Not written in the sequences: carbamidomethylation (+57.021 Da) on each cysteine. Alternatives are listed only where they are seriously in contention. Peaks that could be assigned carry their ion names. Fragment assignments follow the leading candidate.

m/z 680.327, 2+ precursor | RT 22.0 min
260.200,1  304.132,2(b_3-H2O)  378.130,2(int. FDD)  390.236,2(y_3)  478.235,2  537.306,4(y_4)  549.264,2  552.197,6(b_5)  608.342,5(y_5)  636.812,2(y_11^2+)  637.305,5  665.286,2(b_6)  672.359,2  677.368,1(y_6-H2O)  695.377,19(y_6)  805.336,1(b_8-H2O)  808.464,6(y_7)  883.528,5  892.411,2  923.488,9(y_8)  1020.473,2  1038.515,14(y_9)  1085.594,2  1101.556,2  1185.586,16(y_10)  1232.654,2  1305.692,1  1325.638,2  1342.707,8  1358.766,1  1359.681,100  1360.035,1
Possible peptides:
  SSFDDISAFKDK | secure
Modifications: none
Formula: C60H90N14O22
Theoretical neutral mass: 1358.6354 Da
Explained intensity: 39%
Bond coverage: 9 of 11
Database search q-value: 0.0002
Source protein: Ras protein 1 (AM587_10017092, W2MSC6)
Residues: 91-102
Taxon: Phytophthora nicotianae
Order taken from the database: K10-K12

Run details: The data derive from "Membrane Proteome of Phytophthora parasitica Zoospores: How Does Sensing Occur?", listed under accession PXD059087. The sample material stems from Phytophthora nicotianae. Conditions of this sample: material: zoospore flagella membrane fraction; time: zoospore stage; medium: V8 liquid medium, then 2% water agar for 7 days, zoospores released in water; extract: membrane-enriched (Mem-PER), SDS-PAGE gel band in-gel tryptic digest. Proteolytic enzyme: trypsin. These spectra were measured on timsTOF Pro.